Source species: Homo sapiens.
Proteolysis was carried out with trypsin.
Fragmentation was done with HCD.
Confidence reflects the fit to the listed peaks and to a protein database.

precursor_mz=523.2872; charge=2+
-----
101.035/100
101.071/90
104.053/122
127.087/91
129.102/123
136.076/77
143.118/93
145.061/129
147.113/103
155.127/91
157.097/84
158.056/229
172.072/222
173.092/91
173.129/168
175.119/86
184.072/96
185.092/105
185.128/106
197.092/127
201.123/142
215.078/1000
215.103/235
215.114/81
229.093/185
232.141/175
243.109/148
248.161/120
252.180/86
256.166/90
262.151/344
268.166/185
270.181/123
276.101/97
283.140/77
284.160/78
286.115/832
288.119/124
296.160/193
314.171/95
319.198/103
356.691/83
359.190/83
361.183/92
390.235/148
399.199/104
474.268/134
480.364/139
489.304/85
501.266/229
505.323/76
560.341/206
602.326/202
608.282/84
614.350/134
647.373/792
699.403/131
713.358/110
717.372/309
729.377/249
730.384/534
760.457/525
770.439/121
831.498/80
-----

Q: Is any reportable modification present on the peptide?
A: Yes, report carbamylation on the N-terminus.

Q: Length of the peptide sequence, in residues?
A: 12 residues in total.

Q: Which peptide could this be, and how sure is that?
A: [+43.0058]-GGGALSAVAATK 99%

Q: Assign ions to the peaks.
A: y1 +K at 147.113, y2 +T at 248.161, y3 +A at 319.198, y4 +A at 390.235, y5 +V at 489.304, y6 +A at 560.341, y7 +S at 647.373, y8 +L at 760.457, y9 +A at 831.498, b1 +[+43.0058]-G at 101.035, b2 +G at 158.056, b3 +G at 215.078, b4 +A at 286.115, b5 +L at 399.199, y1-H2O at 129.102

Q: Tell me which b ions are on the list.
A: b1, b2, b3, b4 and b5.

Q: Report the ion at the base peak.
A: That peak, m/z 215.078, is b3: the first 3 residues (GGG), charge 1+.